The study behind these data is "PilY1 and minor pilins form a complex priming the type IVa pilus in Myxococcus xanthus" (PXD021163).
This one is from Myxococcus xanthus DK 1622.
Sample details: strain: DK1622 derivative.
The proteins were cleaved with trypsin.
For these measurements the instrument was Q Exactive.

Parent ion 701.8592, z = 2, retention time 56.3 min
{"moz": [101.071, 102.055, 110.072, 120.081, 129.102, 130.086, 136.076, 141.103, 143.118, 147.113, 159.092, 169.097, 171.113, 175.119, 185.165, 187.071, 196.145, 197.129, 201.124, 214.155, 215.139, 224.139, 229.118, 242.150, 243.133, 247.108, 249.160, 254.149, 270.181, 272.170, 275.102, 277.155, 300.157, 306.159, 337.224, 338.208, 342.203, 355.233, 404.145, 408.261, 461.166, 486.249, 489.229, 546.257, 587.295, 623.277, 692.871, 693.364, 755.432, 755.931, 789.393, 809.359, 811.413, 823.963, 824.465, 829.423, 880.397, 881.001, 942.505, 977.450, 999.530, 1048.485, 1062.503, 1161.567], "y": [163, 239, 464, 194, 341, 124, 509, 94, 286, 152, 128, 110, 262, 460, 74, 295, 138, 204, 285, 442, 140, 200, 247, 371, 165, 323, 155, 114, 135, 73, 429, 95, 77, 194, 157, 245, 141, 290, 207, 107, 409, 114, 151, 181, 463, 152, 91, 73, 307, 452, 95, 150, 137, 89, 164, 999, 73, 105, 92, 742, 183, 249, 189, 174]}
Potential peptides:
1. QLLAPAWTC[+57.0215]SGAK, probability 0.99
Chemical formula: C62H99N17O18S; Theoretical neutral mass: 1401.7075 Da; Precursor mass error: -2.6 ppm; Bonds covered: 7 of 12; From protein: NAD-dependent epimerase/dehydratase domain-containing protein (MXAN_1531, Q1DC40); Location: 284-296; Taxon: Myxococcus xanthus; Order not shown by the fragments: Q1-L2, T8-A12
Peak labels: 147.11 -> y1 | 623.28 -> y6 | 809.36 -> y7 | 880.40 -> y8 | 977.45 -> y9 | 489.23 -> y9++ | 1048.49 -> y10 | 1161.57 -> y11 | 242.15 -> b2 | 355.23 -> b3 | 129.10 -> y1-H2O | 130.09 -> y1-NH3 | 201.12 -> y2-NH3 | 224.14 -> b2-H2O | 337.22 -> b3-H2O | 338.21 -> b3-NH3 | 408.26 -> b4-H2O | 101.07 -> a1 | 214.16 -> a2 | 159.09 -> imm(W)